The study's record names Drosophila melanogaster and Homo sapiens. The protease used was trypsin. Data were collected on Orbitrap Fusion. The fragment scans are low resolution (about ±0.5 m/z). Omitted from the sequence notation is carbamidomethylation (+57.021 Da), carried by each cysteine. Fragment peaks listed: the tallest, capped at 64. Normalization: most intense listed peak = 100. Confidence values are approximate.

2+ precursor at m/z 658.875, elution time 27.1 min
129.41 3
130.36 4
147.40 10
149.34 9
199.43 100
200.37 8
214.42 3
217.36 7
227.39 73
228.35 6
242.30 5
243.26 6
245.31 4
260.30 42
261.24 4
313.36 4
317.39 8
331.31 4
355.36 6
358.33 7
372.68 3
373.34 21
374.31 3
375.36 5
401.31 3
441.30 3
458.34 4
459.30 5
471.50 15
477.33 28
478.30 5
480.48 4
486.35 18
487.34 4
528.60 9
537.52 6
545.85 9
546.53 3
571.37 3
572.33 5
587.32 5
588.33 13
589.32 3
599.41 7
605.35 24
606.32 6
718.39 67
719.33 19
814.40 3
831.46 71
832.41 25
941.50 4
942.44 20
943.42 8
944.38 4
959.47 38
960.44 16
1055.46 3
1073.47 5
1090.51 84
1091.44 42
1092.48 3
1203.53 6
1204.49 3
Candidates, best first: {"IIMQILQCGIK": "very strong, 99%"}
Matched intensity: 82%
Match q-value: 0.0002
Protein: Integrator complex subunit 5 (omd, Q9VFS6)
Protein's organism: Drosophila melanogaster
Measured neutral mass: 1315.735 Da
Annotation: 199.43 [a2]; 1090.51 [y9]; 227.39 [b2]; 831.46 [y7]; 718.39 [y6]; 1091.44 [y9 M+1]; 260.30 [y2]; 959.47 [y8]; 477.33 [y4]; 832.41 [y7 M+1]; 605.35 [y5]; 942.44 [y8-NH3]; 719.33 [y6 M+1]; 486.35 [b4]; 960.44 [y8 M+1]; 588.33 [y5-NH3]; 147.40 [y1]; 545.85 [y9^2]; 943.42 [y8-NH3 M+1]; 317.39 [y3]; 599.41 [b5]; 358.33 [b3]; 606.32 [y5 M+1]; 243.26 [y2-NH3]; 587.32 [y5-H2O]; 459.30 [y4-H2O]; 242.30 [y2-H2O]; 478.30 [y4 M+1]; 458.34 [a4]; 480.48 [y8^2]; 487.34 [b4 M+1]; 589.32 [y5-NH3 M+1]